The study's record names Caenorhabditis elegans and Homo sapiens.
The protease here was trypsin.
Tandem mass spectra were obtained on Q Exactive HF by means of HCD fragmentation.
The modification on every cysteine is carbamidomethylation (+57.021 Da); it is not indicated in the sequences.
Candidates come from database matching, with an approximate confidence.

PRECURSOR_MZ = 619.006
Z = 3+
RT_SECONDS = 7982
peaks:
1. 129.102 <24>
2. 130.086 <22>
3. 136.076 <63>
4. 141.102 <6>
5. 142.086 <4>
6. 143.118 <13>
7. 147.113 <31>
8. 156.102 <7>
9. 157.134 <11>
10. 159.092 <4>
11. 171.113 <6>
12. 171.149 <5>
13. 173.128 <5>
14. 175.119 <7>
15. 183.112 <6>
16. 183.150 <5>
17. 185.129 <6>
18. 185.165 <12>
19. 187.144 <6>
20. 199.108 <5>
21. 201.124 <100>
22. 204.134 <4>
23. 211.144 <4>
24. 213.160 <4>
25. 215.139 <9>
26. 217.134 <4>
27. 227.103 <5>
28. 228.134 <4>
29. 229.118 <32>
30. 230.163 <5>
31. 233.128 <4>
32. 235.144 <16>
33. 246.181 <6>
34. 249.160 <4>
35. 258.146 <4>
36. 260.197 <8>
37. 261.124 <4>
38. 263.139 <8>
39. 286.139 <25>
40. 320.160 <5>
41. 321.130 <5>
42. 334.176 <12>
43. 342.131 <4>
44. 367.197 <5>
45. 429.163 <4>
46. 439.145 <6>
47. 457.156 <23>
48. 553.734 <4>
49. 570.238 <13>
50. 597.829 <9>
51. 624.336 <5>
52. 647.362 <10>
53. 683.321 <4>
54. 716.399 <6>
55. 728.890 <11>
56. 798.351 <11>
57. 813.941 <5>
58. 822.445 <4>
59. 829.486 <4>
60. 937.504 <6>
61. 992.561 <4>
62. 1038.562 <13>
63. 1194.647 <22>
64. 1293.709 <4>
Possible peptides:
  DIGIYVGVTGVRDSYLK	99%
Chemical formula: C84H135N21O26
Theoretical neutral mass: 1853.9887 Da
Intensity explained: 64%
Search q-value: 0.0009
Taxon: Caenorhabditis elegans
Measured neutral mass: 1853.996 Da
Order not fixed by the main ion series: D1-I2, G7-V8, G10-Y15
Assignments: 201.12 is a2; 136.08 is Y immonium; 229.12 is b2; 147.11 is y1; 286.14 is b3; 129.10 is y1-H2O; 1194.65 is y11; 130.09 is y1-NH3; 235.14 is internal-YV-CO; 143.12 is internal-IG-CO; 1038.56 is y9; 334.18 is internal-GIY; 728.89 is y13^2; 647.36 is y12^2; 597.83 is y11^2; 260.20 is y2; 263.14 is internal-YV; 171.11 is internal-IG; 937.50 is y8; 320.16 is internal-YVG; 813.94 is y15^2; 258.15 is a3; 1293.71 is y12